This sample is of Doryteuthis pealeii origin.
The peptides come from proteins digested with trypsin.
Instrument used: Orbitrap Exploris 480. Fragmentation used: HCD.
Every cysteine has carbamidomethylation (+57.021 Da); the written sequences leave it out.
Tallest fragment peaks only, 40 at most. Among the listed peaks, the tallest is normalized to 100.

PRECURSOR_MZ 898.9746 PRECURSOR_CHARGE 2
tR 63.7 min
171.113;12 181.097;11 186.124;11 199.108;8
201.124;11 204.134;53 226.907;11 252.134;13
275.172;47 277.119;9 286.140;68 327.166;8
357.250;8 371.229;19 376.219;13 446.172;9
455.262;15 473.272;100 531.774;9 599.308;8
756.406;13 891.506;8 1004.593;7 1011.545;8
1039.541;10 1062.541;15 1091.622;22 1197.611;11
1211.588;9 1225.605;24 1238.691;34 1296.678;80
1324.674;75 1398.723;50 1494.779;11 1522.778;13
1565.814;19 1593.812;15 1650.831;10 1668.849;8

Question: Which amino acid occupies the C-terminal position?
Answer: It is lysine (K).

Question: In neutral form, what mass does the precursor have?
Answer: 1795.935 Da, from (m/z − 1.00728) × 2.

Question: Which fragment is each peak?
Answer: y(2) +GK (204.134) | y(3) +A (275.172) | y(4) +T (376.219) | y(5) +P (473.272) | y(8) +RYV (891.506) | y(9) +L (1004.593) | y(10) +S (1091.622) | y(11) +F (1238.691) | y(12) +C (1398.723) | y(13)^2 +I (756.406) | b(2) +LG (171.113) | b(3) +D (286.140) | b(9) (1062.541) | b(9)^2 (531.774) | b(10) +Y (1225.605) | b(11) +V (1324.674) | b(13) +PT (1522.778) | b(14) +A (1593.812) | b(15) +G (1650.831) | y(2)-H2O (186.124) | y(5)-H2O (455.262) | y(13)-NH3 (1494.779) | a(10) (1197.611) | a(11) (1296.678) | a(14) (1565.814) | PT-H2O internal (181.097) | PT internal (199.108) | SL internal (201.124) | PTAG internal (327.166) | GDIC internal (446.172)

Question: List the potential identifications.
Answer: LGDICFSLRYVPTAGK
Est. probability: 0.99

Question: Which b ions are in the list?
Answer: b2, b3, b9, b10, b11, b13, b14 and b15.

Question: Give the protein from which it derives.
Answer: Synaptotagmin (Q25393), residues 283 to 298 (shared; other genes: 2).

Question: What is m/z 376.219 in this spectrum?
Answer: Ion y(4) is the peak at m/z 376.219: the last 4 residues (TAGK), charge 1+.